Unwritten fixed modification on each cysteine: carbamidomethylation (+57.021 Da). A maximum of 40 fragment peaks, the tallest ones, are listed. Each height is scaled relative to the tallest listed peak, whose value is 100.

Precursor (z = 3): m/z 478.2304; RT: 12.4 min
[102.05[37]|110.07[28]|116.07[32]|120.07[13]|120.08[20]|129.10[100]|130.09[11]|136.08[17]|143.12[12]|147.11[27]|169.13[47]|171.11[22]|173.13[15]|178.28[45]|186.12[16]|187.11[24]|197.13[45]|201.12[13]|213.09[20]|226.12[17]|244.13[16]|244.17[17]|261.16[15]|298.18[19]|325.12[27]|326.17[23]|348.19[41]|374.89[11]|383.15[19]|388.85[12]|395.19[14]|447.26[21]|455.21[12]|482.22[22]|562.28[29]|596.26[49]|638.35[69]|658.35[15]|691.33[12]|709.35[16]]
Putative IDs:
1. ISPVEESEDVSNK (confidence 99%)
Modified residues: none; Calculated monoisotopic mass: 1431.6729 Da; Bond coverage: 8 of 12; Residues whose order the peaks leave open: I1-S2, V4-S7
Explained peaks:
y1-18: 129.10
y3: 348.19
immonium E: 102.05
y5: 562.28
y1: 147.11
int PVE: 326.17
y4: 447.26
b3: 298.18
y2-17: 244.13
a2: 173.13
y2: 261.16
b2: 201.12
y6: 691.33
int PVEE: 455.21
y1-17: 130.09

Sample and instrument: The biological source of the sample is Homo sapiens. Conditioned media from leader and follower cultures; label-free LC-MS/MS proteomics on Orbitrap Fusion Lumos, searched against human UniProtKB/Swiss-Prot. The sample: material: conditioned medium; strain: leader subpopulation. The sample was digested using trypsin. Fragmentation by HCD; spectra measured on Thermo Orbitrap Fusion Lumos Tribrid.